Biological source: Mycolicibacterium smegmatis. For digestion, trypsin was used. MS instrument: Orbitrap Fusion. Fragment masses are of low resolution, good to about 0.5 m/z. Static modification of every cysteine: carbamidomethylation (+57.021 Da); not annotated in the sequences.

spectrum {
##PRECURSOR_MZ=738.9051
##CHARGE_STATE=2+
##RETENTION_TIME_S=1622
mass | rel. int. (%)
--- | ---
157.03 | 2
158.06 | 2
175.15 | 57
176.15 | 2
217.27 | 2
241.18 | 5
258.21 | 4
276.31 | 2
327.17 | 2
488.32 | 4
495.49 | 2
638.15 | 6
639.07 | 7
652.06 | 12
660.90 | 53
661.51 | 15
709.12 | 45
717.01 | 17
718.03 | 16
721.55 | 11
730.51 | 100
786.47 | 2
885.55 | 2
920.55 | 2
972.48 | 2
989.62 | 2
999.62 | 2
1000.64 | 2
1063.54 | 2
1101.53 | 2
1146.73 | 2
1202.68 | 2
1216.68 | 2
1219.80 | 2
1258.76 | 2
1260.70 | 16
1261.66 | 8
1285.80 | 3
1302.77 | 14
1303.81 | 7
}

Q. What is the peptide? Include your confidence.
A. TRTEANIVNFRR
Confidence in the match: 99%
Runners-up: -

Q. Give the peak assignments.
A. [(158.06, "y1-17"), (175.15, "y1"), (241.18, "b2-17"), (258.21, "b2"), (488.32, "b4"), (652.06, "b11^2"), (786.47, "b7"), (885.55, "b8"), (989.62, "y8"), (999.62, "b9"), (1146.73, "b10"), (1285.80, "b11-17"), (1302.77, "b11"), (1303.81, "b11+i")]

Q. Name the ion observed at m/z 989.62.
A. m/z 989.62 represents y8, namely the last 8 residues (ANIVNFRR), charge 1+.